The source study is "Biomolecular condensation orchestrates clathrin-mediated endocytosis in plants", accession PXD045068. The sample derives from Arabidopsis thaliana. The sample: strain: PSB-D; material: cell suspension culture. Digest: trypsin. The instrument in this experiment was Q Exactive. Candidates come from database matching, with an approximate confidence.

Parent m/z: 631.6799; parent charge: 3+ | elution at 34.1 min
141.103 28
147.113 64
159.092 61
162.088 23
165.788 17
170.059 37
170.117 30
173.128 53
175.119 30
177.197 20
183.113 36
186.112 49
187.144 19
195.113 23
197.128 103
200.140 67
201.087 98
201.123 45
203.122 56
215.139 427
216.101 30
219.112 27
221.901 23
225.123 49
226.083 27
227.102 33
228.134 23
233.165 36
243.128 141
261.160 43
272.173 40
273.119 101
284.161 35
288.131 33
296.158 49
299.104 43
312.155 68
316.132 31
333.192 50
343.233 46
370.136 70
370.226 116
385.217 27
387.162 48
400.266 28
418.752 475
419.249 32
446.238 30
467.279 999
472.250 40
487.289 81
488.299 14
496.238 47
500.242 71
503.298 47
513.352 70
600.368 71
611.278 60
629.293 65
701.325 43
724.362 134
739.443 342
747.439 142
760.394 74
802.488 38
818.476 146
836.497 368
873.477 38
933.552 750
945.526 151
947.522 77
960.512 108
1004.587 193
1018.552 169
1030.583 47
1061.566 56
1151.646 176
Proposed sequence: EISGQNIFAPPPEIKPR (0.99)
PTMs: none
Chemical formula: C86H137N23O25
Precursor mass error: +1.2 ppm
Explained intensity: 65%
Cleavages seen: 10 of 16
Neutral mass: 1892.018 Da
Stretches of unproven order: E1-N6, P12-E13
Fragment annotation: 173.128: int. IS-CO; 175.119: y(1); 183.113: int. IS-H2O; 195.113: int. PP; 200.140: int. NI-CO; 201.123: int. IS; 215.139: a(2); 219.112: int. FA; 225.123: b(2)-H2O; 227.102: int. PE; 228.134: int. NI; 233.165: int. IF-CO; 261.160: int. IF; 272.173: y(2); 273.119: int. SGQ; 312.155: b(3)-H2O; 370.226: y(6)++; 387.162: int. SGQN; 400.266: y(3); 418.752: y(7)++; 446.238: int. NIFA; 467.279: y(8)++; 513.352: y(4); 611.278: b(6)-H2O; 629.293: b(6); 724.362: b(7)-H2O; 739.443: y(6); 836.497: y(7); 873.477: y(16)-H2O++; 933.552: y(8); 1004.587: y(9); 1151.646: y(10)
Likely also present: EIAEAFLGSPVK/2 at m/z 630.84, with 147.113: y(1); 343.233: y(3); 487.289: y(5); 600.368: y(6); 747.439: y(7); 818.476: y(8); 947.522: y(9); 1018.552: y(10)